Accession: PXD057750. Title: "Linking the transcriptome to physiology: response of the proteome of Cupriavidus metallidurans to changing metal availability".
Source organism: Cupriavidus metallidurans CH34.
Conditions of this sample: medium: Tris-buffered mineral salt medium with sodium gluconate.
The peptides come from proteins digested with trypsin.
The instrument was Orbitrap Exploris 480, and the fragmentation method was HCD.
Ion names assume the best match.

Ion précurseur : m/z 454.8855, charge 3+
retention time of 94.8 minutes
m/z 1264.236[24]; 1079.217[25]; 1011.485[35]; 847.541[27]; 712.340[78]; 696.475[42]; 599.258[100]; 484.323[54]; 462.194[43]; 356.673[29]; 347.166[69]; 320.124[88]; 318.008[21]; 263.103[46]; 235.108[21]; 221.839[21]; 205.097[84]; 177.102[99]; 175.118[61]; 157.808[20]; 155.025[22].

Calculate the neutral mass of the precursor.
From (m/z − 1.00728) × 3 we get 1361.635 Da.

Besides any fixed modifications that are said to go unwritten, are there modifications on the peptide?
No, none.

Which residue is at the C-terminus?
That is arginine (R).

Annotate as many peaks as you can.
175.118 (y1 +R), 347.166 (y3 +GD), 462.194 (y4 +D), 599.258 (y5 +H), 712.340 (y6 +L), 356.673 (y6++), 1011.485 (y9 +DAL), 205.097 (b2 +FG), 177.102 (a2), 235.108 (internal-FD-CO), 263.103 (internal-FD), 320.124 (internal-GFD)

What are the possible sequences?
1. FGFDALLHDGDR (prob. 0.99)

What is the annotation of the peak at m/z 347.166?
m/z 347.166 is assigned as y3, that is, the last 3 residues (GDR), charge 1+.

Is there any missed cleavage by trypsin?
Zero missed sites.

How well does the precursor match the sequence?
A theoretical m/z of 454.8861 puts the error at -1.3 ppm.